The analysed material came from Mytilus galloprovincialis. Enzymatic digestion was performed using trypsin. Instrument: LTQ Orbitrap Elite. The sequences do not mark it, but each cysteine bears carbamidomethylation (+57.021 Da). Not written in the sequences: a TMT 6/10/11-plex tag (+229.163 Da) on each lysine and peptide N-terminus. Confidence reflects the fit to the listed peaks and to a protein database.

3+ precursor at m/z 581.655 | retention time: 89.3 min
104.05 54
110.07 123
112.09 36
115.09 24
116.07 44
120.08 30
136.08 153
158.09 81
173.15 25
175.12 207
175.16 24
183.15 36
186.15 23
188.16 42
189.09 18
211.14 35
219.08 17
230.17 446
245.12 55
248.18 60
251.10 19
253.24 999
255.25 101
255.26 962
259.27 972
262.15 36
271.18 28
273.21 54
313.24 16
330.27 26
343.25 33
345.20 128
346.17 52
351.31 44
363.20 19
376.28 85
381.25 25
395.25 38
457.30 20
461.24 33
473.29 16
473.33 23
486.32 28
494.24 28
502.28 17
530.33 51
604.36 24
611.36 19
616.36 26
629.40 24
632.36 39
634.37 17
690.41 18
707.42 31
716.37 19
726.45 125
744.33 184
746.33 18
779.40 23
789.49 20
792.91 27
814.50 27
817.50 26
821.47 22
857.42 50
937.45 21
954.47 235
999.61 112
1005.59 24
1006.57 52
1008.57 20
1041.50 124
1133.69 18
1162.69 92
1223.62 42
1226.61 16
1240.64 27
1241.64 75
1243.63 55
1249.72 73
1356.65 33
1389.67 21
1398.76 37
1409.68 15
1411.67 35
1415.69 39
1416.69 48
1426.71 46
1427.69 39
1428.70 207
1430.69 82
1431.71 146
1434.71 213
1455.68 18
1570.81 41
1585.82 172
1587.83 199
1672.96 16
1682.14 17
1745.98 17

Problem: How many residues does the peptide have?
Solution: Its length is 11 residues.

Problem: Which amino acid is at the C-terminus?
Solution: Arginine (R)

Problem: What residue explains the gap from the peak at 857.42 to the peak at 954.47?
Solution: Observed difference: 97.05. Matching residue: proline (P). Residue mass: 97.05.

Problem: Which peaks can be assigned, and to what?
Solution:
ion	m/z
y1 +R	175.12
y2 +S	262.15
y3 +T	363.20
y4 +M	494.24
y6 +YS	744.33
y7 +L	857.42
y8 +P	954.47
y9 +S	1041.50
y10 +K	1398.76
b1 +D	345.20
b3 +KS	789.49
b3²⁺	395.25
b5 +PL	999.61
b6 +Y	1162.69
b7 +S	1249.72
y1-NH3	158.09
y2-NH3	245.12
y3-NH3	346.17
y8-NH3	937.45
b7-H2O²⁺	616.36
internal SPLY	461.24
imm. M	104.05
imm. R-NH3	112.09
imm. Y	136.08
intact tag	230.17

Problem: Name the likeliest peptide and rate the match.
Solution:
1) DKSPLYSMTSR - 99%